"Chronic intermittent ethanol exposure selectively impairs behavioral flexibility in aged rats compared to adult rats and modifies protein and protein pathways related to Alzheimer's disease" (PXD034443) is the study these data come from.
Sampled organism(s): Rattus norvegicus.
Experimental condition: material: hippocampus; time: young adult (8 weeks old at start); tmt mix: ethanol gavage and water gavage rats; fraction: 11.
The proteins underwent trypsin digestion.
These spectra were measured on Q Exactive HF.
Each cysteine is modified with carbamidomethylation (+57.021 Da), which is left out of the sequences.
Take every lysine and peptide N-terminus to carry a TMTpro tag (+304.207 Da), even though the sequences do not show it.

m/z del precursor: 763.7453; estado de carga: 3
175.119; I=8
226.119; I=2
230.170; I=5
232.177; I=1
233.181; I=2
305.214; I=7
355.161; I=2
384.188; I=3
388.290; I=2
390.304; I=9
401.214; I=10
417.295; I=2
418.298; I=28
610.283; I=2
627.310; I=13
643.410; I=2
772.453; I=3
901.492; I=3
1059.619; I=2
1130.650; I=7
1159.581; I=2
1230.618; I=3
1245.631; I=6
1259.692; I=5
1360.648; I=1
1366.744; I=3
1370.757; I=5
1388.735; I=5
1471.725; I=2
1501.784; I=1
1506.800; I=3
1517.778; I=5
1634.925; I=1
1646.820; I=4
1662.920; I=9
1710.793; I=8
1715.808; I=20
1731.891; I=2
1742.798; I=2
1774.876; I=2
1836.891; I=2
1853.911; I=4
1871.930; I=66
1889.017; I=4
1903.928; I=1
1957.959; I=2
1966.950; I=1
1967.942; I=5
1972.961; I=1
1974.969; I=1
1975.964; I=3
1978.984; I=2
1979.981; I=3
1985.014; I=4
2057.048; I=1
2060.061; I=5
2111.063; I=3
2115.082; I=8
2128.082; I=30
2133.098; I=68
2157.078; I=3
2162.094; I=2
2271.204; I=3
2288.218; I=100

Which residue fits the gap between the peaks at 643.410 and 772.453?
Taking the difference yields 129.043, in agreement with glutamate (E), residue mass 129.043.

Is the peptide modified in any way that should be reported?
None to report.

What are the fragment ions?
y1 at 175.119, whole tag at 305.214, internal PQE at 355.161, y3-NH3 at 384.188, a1 at 390.304, y3 at 401.214, b1 at 418.298, y5-NH3 at 610.283, y5 at 627.310, b3 at 643.410, b4 at 772.453, b5 at 901.492, y6 at 1059.619, y7 at 1130.650, b7 at 1159.581, b8 at 1230.618, y8 at 1259.692, y9 at 1388.735, y10 at 1517.778, a9 at 1634.925, y11 at 1646.820, b9 at 1662.920, y12 at 1774.876, y13-H2O at 1853.911, y13 at 1871.930, b11 at 1889.017

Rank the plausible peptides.
LPQEEEEAKPEPER (prob. 0.99)

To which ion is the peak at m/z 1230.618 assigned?
Ion: b8. m/z: 1230.618. Corresponds to the first 8 residues (LPQEEEEA), charge 1+.

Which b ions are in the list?
b1, b3, b4, b5, b7, b8, b9 and b11.

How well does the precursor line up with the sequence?
The calculated m/z is 763.7455, so the error is -0.2 ppm.

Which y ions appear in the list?
y1, y3, y5, y6, y7, y8, y9, y10, y11, y12 and y13.